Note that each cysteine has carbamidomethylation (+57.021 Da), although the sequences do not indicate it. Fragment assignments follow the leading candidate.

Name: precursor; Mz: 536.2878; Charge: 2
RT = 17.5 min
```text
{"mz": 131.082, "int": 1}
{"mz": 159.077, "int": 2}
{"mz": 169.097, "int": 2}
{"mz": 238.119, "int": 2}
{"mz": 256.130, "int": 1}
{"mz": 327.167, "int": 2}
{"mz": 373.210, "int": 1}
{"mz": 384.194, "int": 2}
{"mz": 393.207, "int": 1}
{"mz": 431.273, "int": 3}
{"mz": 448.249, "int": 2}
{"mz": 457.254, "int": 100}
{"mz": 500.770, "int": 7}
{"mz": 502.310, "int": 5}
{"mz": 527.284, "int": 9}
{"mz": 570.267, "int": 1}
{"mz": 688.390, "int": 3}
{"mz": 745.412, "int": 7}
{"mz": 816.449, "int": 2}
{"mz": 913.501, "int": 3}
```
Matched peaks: {"a2": 131.082, "b2": 159.077, "PA internal": 169.097, "b3-H2O": 238.119, "b3": 256.130, "b4": 327.167, "y7++": 373.210, "y4": 431.273, "y9++": 457.254, "y10++": 500.770, "y5": 502.310, "prec-H2O++": 527.284, "b6": 570.267, "y6": 688.390, "y7": 745.412, "y8": 816.449, "y9": 913.501}
Possible peptides:
#1 ASPAGWAGRAK [0.99]
Calculated mass: 1070.5621 Da | Precursor error: -1.0 ppm | Neutral mass: 1070.561 Da

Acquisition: Conditions of this sample: run type: standard. Acquired with HCD fragmentation. No biological sample was used; the peptides were synthesised.